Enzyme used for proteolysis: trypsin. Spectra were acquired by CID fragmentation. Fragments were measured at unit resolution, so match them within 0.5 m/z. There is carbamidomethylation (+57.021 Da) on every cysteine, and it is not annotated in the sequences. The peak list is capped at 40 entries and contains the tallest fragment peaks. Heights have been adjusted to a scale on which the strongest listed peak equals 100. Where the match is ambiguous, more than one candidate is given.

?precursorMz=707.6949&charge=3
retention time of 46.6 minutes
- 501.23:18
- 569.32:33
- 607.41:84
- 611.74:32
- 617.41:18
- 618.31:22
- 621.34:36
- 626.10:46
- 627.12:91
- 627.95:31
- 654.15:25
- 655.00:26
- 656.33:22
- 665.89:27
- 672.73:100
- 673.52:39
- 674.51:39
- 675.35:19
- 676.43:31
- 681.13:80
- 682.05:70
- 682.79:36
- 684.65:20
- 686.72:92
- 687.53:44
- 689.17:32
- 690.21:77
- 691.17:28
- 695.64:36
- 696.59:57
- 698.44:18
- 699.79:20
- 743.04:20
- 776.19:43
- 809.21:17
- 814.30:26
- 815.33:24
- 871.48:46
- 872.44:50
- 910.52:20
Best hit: LEHTYELHNIGPGTVN[Deamidated]GLR (doubtful)
Neutral mass: 2120.063 Da
Fragment annotation:
569.32,b9²⁺
618.31,y12²⁺
626.10,b10²⁺
814.30,y8
871.48,y9 or y16²⁺